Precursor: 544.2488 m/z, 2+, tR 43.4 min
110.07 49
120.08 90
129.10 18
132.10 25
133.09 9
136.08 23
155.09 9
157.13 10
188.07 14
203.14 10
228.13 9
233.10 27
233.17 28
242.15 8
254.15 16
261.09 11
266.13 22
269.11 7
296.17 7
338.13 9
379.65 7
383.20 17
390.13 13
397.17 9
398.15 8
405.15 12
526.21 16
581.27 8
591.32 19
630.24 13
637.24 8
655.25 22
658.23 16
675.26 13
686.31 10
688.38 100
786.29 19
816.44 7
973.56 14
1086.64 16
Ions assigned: y1 +I = 132.10; y2 +A = 203.14; b2 +ME = 261.09; b3 +E = 390.13; b5 +MH = 658.23; b6 +Q = 786.29; a2 = 233.10; a5 = 630.24; int. MHQ = 397.17; int. EMH = 398.15; int. EMHQ = 526.21; H immonium = 110.07
Proposed sequence: MEEMHQVAI - 0.99
Mods: none
Elemental formula: C45H74N12O15S2
Monoisotopic mass: 1086.4838 Da
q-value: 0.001

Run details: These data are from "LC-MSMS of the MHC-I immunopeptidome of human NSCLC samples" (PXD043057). The sample is from Homo sapiens. Proteogenomic study of the MHC class I immunopeptidome of primary non-small cell lung cancer tumors, using sample-specific RNA-seq databases to identify MHC I-associated peptides and classify them as mutated or unmutated tumor antigens. All runs are tumor samples from individual patients, some injected twice, with no treatment or control groups. Conditions of this sample: material: lung tumor tissue; clinical group: non-small cell lung carcinoma; extract: MHC class I immunoprecipitation (W6/32), eluted peptides. Take into account that no protease digestion was applied to these peptides. Instrument used: orbitrap.